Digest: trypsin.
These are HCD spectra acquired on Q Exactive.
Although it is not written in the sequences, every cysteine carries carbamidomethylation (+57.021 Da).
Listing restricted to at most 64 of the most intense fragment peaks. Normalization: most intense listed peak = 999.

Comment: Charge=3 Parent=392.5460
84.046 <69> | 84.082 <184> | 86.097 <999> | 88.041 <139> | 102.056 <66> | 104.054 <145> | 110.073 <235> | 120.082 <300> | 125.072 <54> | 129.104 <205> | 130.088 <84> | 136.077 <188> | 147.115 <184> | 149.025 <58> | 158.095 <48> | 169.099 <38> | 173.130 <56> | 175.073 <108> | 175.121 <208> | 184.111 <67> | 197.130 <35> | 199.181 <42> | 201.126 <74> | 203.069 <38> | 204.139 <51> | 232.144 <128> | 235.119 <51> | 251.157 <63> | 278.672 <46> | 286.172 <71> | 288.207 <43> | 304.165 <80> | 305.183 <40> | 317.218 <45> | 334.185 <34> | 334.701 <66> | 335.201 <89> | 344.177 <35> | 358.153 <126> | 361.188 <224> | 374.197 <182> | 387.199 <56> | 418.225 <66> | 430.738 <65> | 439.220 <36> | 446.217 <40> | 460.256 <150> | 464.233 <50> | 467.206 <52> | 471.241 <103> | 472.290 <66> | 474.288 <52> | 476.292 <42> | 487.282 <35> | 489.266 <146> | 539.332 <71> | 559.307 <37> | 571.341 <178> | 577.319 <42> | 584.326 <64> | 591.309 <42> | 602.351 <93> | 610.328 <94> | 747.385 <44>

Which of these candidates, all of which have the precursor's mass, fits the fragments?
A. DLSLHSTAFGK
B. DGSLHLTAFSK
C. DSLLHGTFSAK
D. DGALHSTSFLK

C; DSLLHGTFSAK.

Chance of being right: 99%
What each peak is: 86.097 is imm(L/I) | 120.082 is imm(F) | 110.073 is imm(H) | 129.104 is y1-H2O | 147.115 is y1 | 84.082 is imm(K-NH3) | 374.197 is y7^2 | 88.041 is a1 | 175.073 is a2 | 610.328 is y6 | 130.088 is y1-NH3 | 201.126 is y2-NH3 | 430.738 is y8^2 | 747.385 is y7 | 305.183 is y3 | 203.069 is b2 | 487.282 is y9^2